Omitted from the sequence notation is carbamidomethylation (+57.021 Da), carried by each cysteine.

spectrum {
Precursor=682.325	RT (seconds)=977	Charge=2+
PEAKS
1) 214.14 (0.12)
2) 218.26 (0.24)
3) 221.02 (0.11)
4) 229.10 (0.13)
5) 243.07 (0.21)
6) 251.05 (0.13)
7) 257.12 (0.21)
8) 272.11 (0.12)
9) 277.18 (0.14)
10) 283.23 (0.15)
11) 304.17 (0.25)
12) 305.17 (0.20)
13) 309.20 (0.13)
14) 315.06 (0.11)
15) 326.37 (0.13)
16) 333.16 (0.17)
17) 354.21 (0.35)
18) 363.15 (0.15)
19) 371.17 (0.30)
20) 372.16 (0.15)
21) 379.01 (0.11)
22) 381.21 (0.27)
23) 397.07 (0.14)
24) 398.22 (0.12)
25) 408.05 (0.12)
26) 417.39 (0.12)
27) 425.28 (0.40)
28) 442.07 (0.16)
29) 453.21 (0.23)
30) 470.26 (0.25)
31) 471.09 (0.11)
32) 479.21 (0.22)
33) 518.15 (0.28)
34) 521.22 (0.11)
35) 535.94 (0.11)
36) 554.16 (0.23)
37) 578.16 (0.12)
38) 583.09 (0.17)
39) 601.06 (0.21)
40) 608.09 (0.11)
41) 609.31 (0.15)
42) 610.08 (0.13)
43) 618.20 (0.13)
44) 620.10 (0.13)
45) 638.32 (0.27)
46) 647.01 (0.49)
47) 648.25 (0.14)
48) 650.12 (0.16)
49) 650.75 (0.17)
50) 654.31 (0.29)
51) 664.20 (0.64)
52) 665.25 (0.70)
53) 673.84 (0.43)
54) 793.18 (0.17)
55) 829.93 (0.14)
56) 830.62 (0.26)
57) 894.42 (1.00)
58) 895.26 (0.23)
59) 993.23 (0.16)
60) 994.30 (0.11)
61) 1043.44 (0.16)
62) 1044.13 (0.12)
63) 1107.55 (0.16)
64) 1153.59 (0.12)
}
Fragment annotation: 218.26 (y2); 381.21 (y3); 518.15 (y4); 665.25 (y5); 894.42 (y7); 1107.55 (y9); 647.01 (y11^2); 257.12 (b3); 371.17 (b4); 470.26 (b5); 363.15 (y3-18); 354.21 (b4-17); 453.21 (b5-17); 229.10 (a3); 895.26 (y7 iso1)
Rank 1: AGQNVTQM[Oxidation]HYAK
Confidence: 99%
Close rivals: nothing close
PTMs: oxidation on M8 | Molecular formula: C57H90N18O19S | Share of listed intensity explained: 37% | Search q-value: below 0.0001 | From protein: Phosphomethylpyrimidine synthase (thiC, P45740) | Precursor neutral mass: 1362.635 Da | Residues the ladder does not order: G2-Q3, T6-Q7, A11-K12

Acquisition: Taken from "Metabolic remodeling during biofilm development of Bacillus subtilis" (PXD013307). This sample is of Bacillus subtilis subsp. subtilis NCIB 3610 = ATCC 6051 = DSM 10 origin. Sample details: strain: NCIB 3610; material: pellicle biofilm cells; time: 32 h. The sample was digested using trypsin. Precursor fragmentation: HCD. Fragment m/z values are accurate only to about 0.5.